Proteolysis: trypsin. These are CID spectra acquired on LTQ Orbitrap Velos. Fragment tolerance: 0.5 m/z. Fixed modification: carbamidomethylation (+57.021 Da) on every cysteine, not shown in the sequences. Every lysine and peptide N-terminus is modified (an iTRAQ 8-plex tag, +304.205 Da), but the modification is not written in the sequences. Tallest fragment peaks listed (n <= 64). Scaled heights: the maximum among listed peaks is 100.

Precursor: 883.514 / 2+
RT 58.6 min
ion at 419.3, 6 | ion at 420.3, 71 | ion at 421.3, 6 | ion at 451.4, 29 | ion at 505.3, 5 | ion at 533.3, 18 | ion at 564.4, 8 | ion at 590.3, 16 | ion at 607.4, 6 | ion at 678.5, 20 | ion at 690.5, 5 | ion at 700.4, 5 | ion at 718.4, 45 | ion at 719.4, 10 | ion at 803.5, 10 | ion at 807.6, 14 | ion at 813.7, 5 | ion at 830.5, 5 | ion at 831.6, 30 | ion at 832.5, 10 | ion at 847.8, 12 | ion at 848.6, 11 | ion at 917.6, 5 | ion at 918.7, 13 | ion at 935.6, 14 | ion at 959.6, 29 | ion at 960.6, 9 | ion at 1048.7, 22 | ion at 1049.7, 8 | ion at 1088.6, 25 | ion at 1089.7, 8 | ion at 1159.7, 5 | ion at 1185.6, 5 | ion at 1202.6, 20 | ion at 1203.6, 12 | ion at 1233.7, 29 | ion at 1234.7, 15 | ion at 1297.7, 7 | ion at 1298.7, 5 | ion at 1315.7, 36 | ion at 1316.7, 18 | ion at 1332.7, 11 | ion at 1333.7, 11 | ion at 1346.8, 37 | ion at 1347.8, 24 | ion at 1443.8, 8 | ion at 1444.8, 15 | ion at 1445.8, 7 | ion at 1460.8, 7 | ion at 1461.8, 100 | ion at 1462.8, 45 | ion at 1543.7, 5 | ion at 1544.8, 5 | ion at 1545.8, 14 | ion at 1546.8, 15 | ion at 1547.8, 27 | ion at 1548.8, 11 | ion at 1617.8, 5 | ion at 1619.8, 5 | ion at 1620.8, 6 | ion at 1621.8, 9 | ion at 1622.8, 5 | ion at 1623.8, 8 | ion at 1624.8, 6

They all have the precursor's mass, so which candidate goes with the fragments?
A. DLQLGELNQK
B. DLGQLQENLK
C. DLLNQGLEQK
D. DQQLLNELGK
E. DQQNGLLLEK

It's B: DLGQLQENLK. The matched b and y ions number 9 for A, 17 for B, 6 for C, 4 for D and 6 for E.

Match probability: 99%
Fragment annotation:
451.4: y1
564.4: y2
678.5: y3
807.6: y4
935.6: y5
1048.7: y6
1233.7: y8
1346.8: y9
420.3: b1
533.3: b2
590.3: b3
718.4: b4
831.6: b5
959.6: b6
1088.6: b7
1202.6: b8
1315.7: b9
917.6: y5-H2O
1159.7: y7-NH3
700.4: b4-H2O
1185.6: b8-NH3
1297.7: b9-H2O
505.3: a2
690.5: a4
803.5: a5
421.3: b1 iso1
719.4: b4 iso1
832.5: b5 iso1
960.6: b6 iso1
1049.7: y6 iso1
1089.7: b7 iso1
1203.6: b8 iso1
1234.7: y8 iso1
1316.7: b9 iso1
1347.8: y9 iso1